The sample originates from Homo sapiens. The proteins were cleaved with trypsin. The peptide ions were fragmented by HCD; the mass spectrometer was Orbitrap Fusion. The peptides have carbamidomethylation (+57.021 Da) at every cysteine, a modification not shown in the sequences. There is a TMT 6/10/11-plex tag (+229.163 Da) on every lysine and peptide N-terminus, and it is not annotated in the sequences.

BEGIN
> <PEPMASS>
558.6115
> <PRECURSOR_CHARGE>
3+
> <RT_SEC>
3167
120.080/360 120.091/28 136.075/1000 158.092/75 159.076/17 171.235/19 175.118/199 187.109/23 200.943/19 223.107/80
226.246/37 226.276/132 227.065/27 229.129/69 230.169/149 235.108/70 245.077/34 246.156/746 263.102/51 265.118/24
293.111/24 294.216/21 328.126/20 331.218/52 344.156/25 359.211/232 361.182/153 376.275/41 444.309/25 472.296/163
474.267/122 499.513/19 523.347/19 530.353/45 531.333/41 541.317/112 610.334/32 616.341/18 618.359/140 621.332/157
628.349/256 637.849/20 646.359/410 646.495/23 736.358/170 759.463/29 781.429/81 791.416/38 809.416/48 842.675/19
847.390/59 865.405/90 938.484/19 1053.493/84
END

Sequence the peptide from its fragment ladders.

The neutral mass of the precursor (m/z 558.6115, 3+) is 1672.813 Da.

The y series goes from the C-terminus, and its starting value is water plus a proton (19.018):
y1 175.118: +156.100 = R
y2 246.156: +71.038 = A
y3 361.182: +115.026 = D
y4 474.267: +113.085 = L/I
y5 621.332: +147.065 = F
y6 736.358: +115.026 = D
y7 865.405: +129.047 = E
How far from the last y ion to MH+? 808.41 = a gap, not read here

b series from the N-terminal end, starting value H+ (1.007):
b1 359.211: +358.204 = E with the terminal +229.16
b2 472.296: +113.085 = L/I
b4 646.359: +174.063 = maybe S + S
b5 809.416: +163.057 = Y
b7 1053.493: +244.077 = tentatively D + E, or M(+15.99) + P, order unknown

Sequence with mass gaps: EL[174.063 Da]YEDFLDAR. L = Leu or Ile.

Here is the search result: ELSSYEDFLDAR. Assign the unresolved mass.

174.063: SS, 174.064 by calculation
Calculated mass 1672.815 Da; observed 1672.813 Da.

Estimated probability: 0.99
Fragment annotation:
m/z 120.080: imm(F)
m/z 136.075: imm(Y)
m/z 158.092: y1-NH3
m/z 175.118: y1
m/z 227.065: internal ED-H2O
m/z 229.129: y2-NH3
m/z 230.169: intact tag
m/z 235.108: internal DF-CO
m/z 245.077: internal ED
m/z 246.156: y2
m/z 263.102: internal DF
m/z 265.118: internal YE-CO
m/z 293.111: internal YE
m/z 331.218: a1
m/z 344.156: y3-NH3
m/z 359.211: b1
m/z 361.182: y3
m/z 472.296: b2
m/z 474.267: y4
m/z 531.333: a3
m/z 541.317: b3-H2O
m/z 621.332: y5
m/z 628.349: b4-H2O
m/z 646.359: b4
m/z 736.358: y6
m/z 781.429: a5
m/z 791.416: b5-H2O
m/z 809.416: b5
m/z 847.390: y7-H2O
m/z 865.405: y7
m/z 1053.493: b7